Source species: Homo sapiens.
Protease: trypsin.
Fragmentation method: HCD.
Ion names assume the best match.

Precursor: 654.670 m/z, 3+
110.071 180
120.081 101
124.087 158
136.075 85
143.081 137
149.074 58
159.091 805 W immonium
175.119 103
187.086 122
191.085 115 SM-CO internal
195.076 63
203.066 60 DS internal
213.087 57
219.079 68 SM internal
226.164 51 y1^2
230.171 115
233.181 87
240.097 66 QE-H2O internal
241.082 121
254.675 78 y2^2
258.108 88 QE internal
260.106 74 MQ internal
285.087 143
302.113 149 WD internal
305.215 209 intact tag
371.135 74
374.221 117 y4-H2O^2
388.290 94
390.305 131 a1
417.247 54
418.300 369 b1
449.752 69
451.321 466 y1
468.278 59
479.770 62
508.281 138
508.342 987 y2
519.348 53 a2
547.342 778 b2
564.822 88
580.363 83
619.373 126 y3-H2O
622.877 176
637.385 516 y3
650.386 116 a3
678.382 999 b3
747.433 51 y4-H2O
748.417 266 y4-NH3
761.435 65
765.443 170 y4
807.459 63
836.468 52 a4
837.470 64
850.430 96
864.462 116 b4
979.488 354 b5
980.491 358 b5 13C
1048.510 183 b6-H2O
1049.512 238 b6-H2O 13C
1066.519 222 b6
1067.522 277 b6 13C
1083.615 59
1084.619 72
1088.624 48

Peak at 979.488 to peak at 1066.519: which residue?
With a residue mass of 87.032, serine (S) matches the gap of 87.031.

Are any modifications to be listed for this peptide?
Yes. Mods: a TMTpro tag on the N-terminus and a TMTpro tag on K11.

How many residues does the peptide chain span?
Peptide length = 11 residues.

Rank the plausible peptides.
[TMTpro]-IEMWDSMQEGK[TMTpro]
ID confidence: 0.99
Other possibilities: none close

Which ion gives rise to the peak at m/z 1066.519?
The peak at m/z 1066.519 belongs to b6, i.e. the first 6 residues (IEMWDS), charge 1+.

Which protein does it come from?
Selenoprotein S (SELENOS, Q9BQE4), residues 116 to 126.

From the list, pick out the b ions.
b1, b2, b3, b4, b5 and b6.

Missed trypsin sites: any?
There are none.